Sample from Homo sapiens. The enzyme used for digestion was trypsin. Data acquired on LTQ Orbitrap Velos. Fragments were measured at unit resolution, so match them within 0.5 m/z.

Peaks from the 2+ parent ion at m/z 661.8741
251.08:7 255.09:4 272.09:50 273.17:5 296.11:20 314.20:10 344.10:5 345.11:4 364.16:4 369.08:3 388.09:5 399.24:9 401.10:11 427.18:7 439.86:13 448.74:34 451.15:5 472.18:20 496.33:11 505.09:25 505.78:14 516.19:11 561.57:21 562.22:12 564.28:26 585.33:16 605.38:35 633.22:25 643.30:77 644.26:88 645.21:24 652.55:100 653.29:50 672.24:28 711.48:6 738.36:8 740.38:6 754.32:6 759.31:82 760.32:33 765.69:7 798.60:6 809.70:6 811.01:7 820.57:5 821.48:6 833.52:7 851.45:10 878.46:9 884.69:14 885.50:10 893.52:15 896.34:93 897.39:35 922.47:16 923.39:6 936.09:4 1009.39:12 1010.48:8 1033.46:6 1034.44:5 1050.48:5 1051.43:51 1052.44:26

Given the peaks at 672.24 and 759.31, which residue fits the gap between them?
The gap equals 87.07 and corresponds to serine (S), which has a residue mass of 87.03.

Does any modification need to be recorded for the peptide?
None.

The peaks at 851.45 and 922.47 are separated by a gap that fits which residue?
Peak-to-peak difference 71.02; matches alanine (A), residue mass 71.04.

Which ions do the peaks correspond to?
255.09 [y2-NH3]; 272.09 [y2]; 296.11 [b3-H2O]; 314.20 [b3]; 399.24 [a4]; 401.10 [y3]; 427.18 [b4]; 448.74 [y8++]; 472.18 [y4]; 496.33 [y9-H2O++]; 562.22 [y10++]; 564.28 [b5]; 585.33 [y5]; 605.38 [y11++]; 633.22 [b6-H2O]; 652.55 [prec-H2O++]; 672.24 [y6]; 738.36 [b7]; 759.31 [y7]; 760.32 [y7 iso1]; 833.52 [b8-H2O]; 851.45 [b8]; 878.46 [y8-H2O]; 896.34 [y8]; 897.39 [y8 iso1]; 922.47 [b9]; 923.39 [b9 iso1]; 1009.39 [y9]; 1010.48 [y9 iso1]; 1033.46 [b10-H2O]; 1034.44 [b10-H2O iso1]; 1051.43 [b10]; 1052.44 [b10 iso1]

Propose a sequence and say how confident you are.
1. ISIIHSSLAEPR (prob. 99%)

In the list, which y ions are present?
y2, y3, y4, y5, y6, y7, y8, y9, y10 and y11.

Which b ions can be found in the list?
b3, b4, b5, b7, b8, b9 and b10.